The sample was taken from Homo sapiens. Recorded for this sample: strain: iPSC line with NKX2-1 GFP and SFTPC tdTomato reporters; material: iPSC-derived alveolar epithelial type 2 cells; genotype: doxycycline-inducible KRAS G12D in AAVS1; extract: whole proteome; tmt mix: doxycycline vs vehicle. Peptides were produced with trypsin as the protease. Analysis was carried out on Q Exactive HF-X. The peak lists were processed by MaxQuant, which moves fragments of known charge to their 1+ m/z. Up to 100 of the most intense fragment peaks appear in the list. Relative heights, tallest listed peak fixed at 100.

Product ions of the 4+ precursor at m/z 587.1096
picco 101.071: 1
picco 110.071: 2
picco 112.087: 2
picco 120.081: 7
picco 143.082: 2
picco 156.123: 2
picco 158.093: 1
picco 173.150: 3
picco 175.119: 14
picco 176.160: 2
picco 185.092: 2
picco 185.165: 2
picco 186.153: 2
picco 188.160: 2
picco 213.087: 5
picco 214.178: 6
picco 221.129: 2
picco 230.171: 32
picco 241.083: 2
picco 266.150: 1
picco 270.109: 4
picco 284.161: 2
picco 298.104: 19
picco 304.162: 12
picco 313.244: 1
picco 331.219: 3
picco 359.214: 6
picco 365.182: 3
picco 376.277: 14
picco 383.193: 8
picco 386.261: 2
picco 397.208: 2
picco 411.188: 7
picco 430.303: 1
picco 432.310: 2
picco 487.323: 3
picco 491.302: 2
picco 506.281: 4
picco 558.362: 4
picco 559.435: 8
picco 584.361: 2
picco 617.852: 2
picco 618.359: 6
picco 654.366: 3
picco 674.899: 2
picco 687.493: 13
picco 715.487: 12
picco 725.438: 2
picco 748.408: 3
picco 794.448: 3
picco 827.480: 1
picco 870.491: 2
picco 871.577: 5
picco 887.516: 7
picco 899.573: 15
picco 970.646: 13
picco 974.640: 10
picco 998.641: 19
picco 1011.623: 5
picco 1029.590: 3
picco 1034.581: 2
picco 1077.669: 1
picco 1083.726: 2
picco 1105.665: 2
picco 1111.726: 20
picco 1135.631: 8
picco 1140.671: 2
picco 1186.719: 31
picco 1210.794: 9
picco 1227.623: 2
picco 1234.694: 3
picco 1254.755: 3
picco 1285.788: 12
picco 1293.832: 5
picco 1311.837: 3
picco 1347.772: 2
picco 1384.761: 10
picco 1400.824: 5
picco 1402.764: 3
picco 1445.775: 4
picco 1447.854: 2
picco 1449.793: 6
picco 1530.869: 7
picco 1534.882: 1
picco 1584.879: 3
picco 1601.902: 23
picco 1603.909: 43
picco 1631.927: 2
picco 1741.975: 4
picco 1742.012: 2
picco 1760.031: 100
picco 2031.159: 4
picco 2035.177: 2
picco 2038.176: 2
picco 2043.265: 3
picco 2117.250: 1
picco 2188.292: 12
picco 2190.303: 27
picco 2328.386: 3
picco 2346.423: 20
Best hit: (tmt)-K(tmt)QPSVLVTFPK(tmt)EER (0.99)
PTMs: a TMT 6/10/11-plex tag on the N-terminus, a TMT 6/10/11-plex tag on K1 and a TMT 6/10/11-plex tag on K11 | Calculated monoisotopic mass: 2344.4087 Da | Backbone bonds with an ion: 9 of 13 | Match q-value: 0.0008 | Protein: Ankyrin repeat domain-containing protein 17 (ANKRD17, O75179) | Species: Homo sapiens | Order not shown by the fragments: K1-Q2, P3-S4, P10-E12
Interpreted peaks:
y1: 175.119
y2: 304.162
y5: 887.516
y6: 1034.581
y7: 1135.631
y8: 1234.694
y8++: 617.852
b2: 715.487
b4: 899.573
b5: 998.641
b6: 1111.726
b7: 1210.794
b8: 1311.837
y1-NH3: 158.093
y5-NH3: 870.491
y13-NH3: 1741.975
b8-H2O: 1293.832
a1: 559.435
a2: 687.493
a4: 871.577
a5: 970.646
a6: 1083.726
internal PSV-H2O: 266.150
internal PSV: 284.161
internal PK(tmt)E: 584.361
immonium Q: 101.071
immonium R-NH3: 112.087
immonium F: 120.081
tag ion: 230.171